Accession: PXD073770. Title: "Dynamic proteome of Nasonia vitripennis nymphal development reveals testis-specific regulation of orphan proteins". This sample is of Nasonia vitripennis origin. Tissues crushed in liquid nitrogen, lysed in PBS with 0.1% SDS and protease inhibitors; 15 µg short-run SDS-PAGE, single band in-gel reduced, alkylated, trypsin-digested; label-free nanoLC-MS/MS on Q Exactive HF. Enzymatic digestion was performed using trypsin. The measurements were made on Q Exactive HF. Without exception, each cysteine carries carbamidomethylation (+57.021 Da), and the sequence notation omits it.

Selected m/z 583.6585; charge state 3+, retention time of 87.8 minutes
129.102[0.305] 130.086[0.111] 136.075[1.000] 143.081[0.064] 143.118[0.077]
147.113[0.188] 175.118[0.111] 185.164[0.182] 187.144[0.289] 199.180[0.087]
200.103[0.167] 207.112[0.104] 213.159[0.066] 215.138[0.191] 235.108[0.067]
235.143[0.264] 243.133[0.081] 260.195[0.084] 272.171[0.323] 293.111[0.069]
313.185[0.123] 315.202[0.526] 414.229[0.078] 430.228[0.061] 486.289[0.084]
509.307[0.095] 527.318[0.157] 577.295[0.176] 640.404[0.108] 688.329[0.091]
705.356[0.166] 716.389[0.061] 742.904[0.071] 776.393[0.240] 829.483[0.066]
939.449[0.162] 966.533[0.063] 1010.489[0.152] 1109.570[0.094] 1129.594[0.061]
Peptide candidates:
1. TLAQLIVAYAQFDPAK [99%]
Calculated mass: 1747.9509 Da | Error: +1.6 ppm | Bond coverage: 12 of 15 | Precursor neutral mass: 1747.954 Da
Peak assignments: 129.10 = y1-H2O; 130.09 = y1-NH3; 136.08 = imm. Y; 147.11 = y1; 185.16 = internal IV-CO; 187.14 = a2; 200.10 = internal AQ; 207.11 = internal AY-CO; 213.16 = internal IV; 215.14 = b2; 235.11 = internal AY; 313.19 = internal LAQ; 315.20 = y3; 414.23 = b4; 430.23 = y4; 509.31 = b5-H2O; 527.32 = b5; 577.30 = y5; 640.40 = b6; 688.33 = y6-NH3; 705.36 = y6; 776.39 = y7; 939.45 = y8; 1010.49 = y9; 1109.57 = y10